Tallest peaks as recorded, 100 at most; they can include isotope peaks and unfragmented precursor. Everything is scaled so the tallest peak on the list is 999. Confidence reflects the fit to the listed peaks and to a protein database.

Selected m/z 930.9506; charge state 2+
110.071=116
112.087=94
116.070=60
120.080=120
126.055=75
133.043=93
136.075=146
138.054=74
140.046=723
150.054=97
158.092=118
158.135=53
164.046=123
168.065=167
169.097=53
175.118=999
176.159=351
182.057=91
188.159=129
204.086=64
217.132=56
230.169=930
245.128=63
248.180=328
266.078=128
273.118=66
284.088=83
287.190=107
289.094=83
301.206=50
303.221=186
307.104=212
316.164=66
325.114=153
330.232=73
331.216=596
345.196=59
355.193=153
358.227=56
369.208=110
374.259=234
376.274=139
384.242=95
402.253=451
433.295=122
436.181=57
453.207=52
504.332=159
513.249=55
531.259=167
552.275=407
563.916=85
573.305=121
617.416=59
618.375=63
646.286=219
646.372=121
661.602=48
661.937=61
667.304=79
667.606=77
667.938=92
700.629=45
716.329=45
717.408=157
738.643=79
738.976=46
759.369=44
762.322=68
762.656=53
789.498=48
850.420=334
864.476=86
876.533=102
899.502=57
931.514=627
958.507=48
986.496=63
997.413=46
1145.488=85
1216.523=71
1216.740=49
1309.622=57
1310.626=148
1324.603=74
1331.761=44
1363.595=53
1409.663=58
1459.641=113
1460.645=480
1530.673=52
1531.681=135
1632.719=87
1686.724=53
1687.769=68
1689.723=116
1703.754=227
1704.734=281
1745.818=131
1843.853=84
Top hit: [TMT6plex]-TAPFAFNSEDVYDR (99%)
Mods: a TMT 6/10/11-plex tag on the N-terminus | Molecular formula: C81[13C]4H122N19[15N]O27 | Precursor error: -1.4 ppm | Explained intensity: 37% | Backbone bonds with an ion: 9 of 13 | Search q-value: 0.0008 | Protein match: AAA+ ATPase domain-containing protein (NEMVEDRAFT_v1g159788, A7RKK0) | Organism: Nematostella vectensis | Residues the ladder does not order: P3-F4, N7-E9, Y12-D13
Peak annotations:
mz,ion
175.118,y1
453.207,y3
552.275,y4
667.304,y5
997.413,y8
1459.641,y12
1530.673,y13
331.216,b1
402.253,b2
646.372,b4
717.408,b5
864.476,b6
1309.622,b10
158.092,y1-NH3
273.118,y2-NH3
436.181,y3-NH3
384.242,b2-H2O
303.221,a1
374.259,a2
618.375,a4
316.164,internal-APF
112.087,imm. R-NH3
120.080,imm. F
136.075,imm. Y
230.169,cleaved tag

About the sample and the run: Taxon: Nematostella vectensis. Sample conditions: material: decellularized mesoglea (extracellular matrix). The digestion used trypsin. Instrument for these spectra: Q Exactive.